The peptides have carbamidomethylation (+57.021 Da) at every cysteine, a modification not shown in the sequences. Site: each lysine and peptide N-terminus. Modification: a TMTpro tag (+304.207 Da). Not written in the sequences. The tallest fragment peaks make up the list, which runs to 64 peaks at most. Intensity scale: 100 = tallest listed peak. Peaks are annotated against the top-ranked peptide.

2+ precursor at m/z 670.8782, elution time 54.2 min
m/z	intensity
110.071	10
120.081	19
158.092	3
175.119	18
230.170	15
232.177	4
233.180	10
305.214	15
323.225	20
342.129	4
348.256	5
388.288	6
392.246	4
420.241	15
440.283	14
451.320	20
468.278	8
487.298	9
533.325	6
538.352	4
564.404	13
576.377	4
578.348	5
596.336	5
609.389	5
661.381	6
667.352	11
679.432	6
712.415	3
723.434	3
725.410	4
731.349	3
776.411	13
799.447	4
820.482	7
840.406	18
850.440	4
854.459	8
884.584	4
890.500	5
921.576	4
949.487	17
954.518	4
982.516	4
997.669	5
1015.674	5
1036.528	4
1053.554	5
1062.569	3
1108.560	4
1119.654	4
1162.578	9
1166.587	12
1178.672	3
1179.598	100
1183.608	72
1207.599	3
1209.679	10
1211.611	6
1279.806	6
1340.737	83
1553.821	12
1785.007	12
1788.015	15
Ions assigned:
- 175.119: y1 +R
- 487.298: y4 +QAI
- 850.440: y7 +SFE
- 392.246: b1 +S
- 578.348: b3 +VS
- 725.410: b4 +F
- 854.459: b5 +E
- 982.516: b6 +Q
- 1053.554: b7 +A
- 158.092: y1-NH3
- 1036.528: b7-NH3
- 954.518: a6
- 120.081: imm. F
- 305.214: cleaved tag
Putative IDs:
1. SVSFEQAIR, high, 90%
Modifications: only the fixed ones
Chemical formula: C53[13C]7H98N14[15N]2O18
Monoisotopic mass: 1339.7421 Da
Share of listed intensity explained: 14%
Bonds covered: 8 of 8
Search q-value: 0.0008
Source protein: KRR1 small subunit processome component (Krr1, A6IGI0)
Species: Rattus norvegicus
Neutral mass: 1339.742 Da

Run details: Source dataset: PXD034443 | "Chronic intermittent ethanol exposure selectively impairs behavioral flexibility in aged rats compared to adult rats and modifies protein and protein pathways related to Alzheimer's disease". The origin of the sample is Rattus norvegicus. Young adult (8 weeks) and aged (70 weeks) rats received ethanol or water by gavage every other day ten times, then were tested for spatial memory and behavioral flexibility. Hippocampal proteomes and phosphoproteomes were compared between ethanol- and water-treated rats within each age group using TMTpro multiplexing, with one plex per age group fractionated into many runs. Experimental condition: material: hippocampus; time: aged (70 weeks old at start); tmt mix: ethanol gavage and water gavage rats; fraction: 1. Proteolysis was carried out with trypsin. Recorded on Q Exactive HF.